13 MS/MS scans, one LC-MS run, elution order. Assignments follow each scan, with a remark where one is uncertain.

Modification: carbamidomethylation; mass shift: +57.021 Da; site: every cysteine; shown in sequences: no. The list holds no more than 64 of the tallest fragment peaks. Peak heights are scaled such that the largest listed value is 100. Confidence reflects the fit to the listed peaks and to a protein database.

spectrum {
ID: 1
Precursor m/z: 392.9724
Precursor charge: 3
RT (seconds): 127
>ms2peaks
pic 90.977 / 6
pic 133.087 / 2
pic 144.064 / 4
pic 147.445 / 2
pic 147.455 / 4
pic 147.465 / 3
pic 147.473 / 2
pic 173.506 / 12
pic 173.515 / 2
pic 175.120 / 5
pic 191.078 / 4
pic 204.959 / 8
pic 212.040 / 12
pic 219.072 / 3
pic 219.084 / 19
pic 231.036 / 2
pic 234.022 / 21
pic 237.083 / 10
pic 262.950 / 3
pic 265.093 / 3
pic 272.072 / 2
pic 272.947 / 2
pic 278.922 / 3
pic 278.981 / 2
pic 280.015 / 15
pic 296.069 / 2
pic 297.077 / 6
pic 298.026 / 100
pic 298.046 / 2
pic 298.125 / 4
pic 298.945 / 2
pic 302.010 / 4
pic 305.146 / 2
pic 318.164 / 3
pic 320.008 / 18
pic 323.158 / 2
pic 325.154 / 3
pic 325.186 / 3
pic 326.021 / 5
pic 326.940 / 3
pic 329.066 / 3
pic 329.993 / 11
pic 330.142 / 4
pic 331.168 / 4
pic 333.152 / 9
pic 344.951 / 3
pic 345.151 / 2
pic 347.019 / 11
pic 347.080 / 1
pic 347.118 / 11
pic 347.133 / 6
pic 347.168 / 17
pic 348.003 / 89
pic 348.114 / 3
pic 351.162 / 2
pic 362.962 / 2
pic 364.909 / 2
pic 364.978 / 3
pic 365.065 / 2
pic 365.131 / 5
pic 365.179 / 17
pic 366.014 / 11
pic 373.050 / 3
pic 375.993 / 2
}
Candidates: none found

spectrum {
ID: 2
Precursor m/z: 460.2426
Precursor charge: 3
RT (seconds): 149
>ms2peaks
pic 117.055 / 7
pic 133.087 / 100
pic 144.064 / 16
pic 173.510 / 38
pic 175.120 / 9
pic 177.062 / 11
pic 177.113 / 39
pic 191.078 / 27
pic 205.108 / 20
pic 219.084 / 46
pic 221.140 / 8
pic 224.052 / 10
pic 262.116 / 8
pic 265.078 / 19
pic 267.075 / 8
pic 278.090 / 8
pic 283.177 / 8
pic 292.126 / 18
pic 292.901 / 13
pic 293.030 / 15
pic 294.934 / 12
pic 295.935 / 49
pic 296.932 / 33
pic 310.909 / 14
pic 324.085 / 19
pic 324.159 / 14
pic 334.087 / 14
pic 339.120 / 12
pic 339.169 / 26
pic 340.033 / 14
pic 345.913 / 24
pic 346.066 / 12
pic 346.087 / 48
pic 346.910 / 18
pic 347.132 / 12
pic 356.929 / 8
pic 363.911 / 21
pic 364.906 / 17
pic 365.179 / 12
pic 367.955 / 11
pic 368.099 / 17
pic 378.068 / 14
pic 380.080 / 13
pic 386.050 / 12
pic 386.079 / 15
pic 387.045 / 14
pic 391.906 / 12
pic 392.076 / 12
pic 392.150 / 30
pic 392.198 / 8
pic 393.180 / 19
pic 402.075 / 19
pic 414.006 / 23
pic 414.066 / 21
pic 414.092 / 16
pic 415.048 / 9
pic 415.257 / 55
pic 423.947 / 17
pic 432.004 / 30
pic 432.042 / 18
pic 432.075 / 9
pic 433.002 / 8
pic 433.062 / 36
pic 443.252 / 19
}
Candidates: none found

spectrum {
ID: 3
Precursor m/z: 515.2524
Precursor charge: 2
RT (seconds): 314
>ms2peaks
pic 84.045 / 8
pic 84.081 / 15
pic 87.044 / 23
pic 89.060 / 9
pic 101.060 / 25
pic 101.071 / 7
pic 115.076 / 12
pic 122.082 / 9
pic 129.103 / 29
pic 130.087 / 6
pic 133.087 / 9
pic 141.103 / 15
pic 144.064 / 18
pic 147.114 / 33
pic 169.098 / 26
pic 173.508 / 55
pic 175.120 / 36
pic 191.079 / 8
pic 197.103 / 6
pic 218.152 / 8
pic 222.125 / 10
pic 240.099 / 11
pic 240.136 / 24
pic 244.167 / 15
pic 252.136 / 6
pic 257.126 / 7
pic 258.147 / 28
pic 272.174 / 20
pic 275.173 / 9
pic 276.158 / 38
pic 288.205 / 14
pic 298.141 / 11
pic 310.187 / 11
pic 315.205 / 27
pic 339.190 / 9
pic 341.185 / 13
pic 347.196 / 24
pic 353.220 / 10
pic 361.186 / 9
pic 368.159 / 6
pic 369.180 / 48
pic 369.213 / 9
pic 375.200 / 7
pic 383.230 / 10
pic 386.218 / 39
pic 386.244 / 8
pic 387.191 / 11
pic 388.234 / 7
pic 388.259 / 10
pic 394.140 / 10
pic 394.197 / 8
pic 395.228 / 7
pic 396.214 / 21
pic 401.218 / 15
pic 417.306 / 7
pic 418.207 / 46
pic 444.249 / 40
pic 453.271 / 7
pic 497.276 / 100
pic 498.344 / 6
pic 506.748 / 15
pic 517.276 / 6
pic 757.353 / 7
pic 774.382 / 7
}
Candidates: no confident match

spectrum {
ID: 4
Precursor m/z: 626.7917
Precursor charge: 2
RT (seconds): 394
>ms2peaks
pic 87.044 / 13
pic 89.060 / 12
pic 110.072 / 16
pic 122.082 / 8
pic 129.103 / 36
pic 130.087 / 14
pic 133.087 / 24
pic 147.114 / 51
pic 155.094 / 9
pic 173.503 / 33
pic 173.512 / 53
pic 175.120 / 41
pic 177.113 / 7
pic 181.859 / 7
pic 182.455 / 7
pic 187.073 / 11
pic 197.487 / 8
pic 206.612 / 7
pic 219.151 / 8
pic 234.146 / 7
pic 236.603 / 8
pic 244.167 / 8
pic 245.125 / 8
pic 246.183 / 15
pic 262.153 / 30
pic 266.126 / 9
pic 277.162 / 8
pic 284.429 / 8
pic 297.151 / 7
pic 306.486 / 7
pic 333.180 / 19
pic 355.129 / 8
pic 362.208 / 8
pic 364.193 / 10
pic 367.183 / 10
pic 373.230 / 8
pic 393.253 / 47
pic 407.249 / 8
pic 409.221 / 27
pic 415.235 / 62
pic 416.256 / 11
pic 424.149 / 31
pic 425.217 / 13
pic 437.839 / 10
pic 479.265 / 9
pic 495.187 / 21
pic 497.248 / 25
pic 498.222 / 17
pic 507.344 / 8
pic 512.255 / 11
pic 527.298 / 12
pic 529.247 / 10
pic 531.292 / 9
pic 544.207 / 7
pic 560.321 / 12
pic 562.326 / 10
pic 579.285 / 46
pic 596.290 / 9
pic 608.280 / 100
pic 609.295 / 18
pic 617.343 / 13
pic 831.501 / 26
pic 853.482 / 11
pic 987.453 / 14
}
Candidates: no confident match

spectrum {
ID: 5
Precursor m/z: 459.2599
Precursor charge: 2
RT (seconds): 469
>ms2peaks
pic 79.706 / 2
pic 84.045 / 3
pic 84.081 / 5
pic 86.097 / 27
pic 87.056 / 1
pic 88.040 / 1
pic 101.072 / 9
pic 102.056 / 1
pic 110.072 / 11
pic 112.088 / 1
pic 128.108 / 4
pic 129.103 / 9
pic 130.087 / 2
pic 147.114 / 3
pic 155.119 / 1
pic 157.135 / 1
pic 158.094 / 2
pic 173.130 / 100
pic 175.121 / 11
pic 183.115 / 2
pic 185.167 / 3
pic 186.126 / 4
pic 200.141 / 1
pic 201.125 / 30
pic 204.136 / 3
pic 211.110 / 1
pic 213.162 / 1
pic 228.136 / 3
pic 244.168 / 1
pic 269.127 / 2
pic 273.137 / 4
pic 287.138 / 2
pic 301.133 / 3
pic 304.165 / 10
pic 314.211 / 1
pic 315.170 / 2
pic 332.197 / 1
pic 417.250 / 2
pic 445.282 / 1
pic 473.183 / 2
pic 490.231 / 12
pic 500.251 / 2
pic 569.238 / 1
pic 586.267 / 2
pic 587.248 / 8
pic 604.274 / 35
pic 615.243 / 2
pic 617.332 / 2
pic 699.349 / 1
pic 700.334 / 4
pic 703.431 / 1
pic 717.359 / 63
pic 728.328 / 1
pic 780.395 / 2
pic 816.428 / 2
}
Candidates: none found

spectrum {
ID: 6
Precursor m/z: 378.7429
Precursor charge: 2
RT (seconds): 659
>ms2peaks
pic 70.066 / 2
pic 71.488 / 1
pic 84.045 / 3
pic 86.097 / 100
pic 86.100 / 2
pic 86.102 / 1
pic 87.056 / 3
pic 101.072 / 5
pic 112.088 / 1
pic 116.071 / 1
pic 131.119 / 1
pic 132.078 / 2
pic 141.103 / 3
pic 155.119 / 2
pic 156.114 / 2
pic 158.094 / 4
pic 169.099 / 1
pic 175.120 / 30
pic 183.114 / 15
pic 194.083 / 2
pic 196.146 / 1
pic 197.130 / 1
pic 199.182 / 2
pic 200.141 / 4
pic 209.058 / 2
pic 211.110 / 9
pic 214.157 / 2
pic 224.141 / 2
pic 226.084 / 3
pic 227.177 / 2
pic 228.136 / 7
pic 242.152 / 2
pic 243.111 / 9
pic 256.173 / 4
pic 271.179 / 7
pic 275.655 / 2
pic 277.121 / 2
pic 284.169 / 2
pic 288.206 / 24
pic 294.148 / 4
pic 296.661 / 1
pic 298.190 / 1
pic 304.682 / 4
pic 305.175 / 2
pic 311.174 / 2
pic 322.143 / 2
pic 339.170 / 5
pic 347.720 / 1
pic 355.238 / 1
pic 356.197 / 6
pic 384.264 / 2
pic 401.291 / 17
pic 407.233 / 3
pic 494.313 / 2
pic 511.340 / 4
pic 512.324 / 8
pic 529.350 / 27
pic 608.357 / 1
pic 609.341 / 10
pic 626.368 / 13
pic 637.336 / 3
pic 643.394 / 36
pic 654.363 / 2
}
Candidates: unidentified

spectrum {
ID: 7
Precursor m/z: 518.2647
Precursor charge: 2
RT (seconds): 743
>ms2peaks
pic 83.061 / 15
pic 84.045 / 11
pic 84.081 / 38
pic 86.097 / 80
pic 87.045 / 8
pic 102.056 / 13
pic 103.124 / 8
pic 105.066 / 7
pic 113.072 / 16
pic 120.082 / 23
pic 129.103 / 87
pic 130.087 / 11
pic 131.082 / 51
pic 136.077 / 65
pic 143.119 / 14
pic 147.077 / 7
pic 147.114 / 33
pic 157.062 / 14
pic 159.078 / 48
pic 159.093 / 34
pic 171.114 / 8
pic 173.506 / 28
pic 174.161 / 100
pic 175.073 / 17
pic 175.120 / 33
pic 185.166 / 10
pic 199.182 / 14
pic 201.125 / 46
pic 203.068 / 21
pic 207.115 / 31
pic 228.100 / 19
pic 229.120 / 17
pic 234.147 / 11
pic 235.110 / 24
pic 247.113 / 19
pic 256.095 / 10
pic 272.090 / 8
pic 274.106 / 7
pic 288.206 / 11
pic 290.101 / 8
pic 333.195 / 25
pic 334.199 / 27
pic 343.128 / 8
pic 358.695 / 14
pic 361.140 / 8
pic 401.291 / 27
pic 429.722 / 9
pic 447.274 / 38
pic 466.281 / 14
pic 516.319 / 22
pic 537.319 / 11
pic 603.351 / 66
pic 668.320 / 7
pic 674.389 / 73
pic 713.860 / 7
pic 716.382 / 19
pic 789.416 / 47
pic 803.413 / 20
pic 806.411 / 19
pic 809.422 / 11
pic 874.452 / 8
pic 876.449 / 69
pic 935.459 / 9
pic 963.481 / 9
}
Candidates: no peptide assigned

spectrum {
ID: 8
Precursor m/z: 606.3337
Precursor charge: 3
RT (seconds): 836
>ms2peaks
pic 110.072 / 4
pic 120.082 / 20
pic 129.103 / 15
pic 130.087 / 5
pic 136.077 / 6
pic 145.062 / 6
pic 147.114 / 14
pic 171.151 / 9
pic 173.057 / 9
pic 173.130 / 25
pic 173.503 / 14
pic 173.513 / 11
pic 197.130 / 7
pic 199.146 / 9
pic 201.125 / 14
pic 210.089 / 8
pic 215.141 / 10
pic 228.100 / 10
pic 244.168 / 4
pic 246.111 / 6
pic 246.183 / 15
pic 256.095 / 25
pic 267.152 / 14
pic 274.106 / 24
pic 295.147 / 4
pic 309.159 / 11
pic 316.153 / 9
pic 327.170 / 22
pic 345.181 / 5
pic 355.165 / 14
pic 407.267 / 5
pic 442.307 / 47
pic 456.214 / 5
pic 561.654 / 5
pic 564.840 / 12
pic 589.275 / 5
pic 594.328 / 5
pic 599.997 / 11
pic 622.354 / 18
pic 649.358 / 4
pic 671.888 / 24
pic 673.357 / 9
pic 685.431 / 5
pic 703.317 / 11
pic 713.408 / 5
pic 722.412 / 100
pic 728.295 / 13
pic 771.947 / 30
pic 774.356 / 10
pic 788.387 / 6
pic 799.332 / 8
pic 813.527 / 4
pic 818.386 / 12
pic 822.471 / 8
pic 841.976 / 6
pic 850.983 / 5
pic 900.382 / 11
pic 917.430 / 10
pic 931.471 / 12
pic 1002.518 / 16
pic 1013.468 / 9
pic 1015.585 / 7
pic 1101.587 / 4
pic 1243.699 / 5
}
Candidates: unidentified

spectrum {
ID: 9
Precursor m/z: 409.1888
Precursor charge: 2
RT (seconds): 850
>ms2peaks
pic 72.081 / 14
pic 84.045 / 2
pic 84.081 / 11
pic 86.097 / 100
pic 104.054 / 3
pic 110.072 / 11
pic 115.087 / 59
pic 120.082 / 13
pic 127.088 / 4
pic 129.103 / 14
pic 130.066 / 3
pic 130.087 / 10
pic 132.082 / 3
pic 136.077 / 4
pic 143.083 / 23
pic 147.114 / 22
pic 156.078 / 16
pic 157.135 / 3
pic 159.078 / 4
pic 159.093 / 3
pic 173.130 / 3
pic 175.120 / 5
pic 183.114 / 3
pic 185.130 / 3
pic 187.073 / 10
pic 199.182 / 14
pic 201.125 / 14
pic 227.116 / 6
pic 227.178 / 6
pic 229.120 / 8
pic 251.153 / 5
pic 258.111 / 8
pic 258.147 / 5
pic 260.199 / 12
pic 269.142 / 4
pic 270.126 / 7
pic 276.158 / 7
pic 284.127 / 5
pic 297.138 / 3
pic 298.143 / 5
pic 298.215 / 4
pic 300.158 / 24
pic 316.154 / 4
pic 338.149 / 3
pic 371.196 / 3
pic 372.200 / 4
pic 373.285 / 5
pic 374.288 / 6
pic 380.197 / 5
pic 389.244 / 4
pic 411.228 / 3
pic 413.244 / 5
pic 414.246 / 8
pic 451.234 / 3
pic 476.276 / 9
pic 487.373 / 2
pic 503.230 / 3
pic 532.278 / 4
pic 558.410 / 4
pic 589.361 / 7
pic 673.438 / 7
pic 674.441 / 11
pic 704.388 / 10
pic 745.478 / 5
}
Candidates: no confident match

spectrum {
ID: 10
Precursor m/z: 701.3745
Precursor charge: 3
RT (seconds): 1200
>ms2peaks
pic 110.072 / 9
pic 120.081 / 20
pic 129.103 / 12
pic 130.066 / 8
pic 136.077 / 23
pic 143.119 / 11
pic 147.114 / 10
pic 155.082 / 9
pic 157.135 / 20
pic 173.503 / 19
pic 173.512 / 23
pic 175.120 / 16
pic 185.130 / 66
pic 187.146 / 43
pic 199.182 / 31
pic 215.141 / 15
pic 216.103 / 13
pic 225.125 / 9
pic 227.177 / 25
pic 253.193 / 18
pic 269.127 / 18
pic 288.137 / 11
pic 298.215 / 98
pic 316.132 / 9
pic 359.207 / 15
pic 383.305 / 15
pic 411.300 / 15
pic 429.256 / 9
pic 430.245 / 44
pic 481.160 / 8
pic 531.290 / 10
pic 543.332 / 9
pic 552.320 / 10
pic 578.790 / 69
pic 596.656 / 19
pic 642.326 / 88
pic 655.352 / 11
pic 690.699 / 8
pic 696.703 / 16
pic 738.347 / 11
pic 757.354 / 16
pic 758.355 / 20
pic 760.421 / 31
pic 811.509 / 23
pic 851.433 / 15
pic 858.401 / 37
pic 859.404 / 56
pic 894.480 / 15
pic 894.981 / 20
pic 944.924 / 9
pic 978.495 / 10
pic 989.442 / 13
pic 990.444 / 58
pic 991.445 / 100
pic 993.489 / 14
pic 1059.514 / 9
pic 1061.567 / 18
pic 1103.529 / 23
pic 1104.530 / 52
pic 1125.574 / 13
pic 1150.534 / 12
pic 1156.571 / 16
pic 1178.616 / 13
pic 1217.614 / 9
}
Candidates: no confident match

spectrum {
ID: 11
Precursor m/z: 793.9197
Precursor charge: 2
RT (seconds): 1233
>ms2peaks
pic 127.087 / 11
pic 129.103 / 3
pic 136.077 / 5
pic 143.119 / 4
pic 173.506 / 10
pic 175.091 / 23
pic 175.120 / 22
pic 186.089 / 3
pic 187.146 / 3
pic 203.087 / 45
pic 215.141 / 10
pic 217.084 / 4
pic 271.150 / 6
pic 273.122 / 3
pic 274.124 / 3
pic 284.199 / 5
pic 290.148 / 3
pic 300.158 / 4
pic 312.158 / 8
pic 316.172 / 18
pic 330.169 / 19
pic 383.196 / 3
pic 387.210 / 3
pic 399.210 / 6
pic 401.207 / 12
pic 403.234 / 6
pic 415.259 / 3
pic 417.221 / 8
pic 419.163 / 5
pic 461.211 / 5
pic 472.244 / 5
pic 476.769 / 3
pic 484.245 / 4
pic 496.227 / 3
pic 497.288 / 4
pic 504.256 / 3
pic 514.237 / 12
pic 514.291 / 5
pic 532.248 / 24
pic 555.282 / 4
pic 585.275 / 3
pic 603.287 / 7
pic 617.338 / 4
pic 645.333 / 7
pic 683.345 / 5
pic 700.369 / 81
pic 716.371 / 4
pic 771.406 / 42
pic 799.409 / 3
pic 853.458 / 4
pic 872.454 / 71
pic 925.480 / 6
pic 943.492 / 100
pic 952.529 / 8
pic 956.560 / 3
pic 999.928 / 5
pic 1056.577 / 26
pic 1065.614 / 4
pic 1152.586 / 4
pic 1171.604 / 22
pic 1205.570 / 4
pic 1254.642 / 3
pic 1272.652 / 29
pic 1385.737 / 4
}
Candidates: no reliable match

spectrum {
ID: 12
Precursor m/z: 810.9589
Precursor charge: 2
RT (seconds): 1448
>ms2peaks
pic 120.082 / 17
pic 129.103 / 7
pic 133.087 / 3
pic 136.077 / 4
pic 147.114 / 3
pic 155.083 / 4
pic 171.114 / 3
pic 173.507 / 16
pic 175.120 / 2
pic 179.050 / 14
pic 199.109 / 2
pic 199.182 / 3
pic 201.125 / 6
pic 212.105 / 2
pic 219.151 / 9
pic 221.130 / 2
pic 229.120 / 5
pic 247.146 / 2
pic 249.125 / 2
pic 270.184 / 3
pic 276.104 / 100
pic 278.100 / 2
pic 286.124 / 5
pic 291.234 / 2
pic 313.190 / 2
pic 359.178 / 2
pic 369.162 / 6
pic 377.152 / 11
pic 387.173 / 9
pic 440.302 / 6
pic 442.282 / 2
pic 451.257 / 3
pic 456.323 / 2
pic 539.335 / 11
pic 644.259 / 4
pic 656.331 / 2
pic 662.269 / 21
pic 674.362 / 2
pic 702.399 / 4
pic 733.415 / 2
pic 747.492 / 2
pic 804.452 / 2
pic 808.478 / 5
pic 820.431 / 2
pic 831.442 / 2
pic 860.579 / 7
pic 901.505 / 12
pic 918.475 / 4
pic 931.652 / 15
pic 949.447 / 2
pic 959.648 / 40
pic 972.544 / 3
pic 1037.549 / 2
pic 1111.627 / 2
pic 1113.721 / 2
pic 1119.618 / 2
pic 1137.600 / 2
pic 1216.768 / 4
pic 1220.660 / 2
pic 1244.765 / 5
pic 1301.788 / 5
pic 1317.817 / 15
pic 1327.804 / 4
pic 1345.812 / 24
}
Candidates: none found

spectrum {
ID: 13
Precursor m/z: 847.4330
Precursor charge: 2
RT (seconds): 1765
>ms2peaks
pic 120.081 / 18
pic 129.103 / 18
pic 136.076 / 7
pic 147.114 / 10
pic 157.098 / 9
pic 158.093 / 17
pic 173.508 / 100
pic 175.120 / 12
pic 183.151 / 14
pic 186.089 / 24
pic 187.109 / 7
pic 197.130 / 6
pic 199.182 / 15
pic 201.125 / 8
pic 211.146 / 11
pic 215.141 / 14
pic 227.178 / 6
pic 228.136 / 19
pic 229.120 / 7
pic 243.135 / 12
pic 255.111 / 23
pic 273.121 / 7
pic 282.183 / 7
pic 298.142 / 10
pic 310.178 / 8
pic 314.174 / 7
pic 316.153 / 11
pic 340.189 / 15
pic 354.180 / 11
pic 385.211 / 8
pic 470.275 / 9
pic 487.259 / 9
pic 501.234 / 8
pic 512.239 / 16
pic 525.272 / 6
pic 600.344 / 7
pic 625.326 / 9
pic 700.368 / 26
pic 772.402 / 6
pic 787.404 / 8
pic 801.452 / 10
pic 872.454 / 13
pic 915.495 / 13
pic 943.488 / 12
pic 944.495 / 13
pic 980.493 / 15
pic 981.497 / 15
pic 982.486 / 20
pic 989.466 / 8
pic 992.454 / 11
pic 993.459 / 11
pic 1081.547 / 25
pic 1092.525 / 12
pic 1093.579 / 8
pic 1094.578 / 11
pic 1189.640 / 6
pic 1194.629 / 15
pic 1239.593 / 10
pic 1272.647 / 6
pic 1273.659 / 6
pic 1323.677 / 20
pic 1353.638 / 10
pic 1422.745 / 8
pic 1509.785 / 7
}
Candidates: unassigned

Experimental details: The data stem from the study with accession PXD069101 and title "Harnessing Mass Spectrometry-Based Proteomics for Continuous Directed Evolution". The sample comes from Saccharomyces cerevisiae. The sample: method: nano C18 LC, Orbitrap Fusion DDA, label-free. Digestion: trypsin. Which fragmentation method? HCD.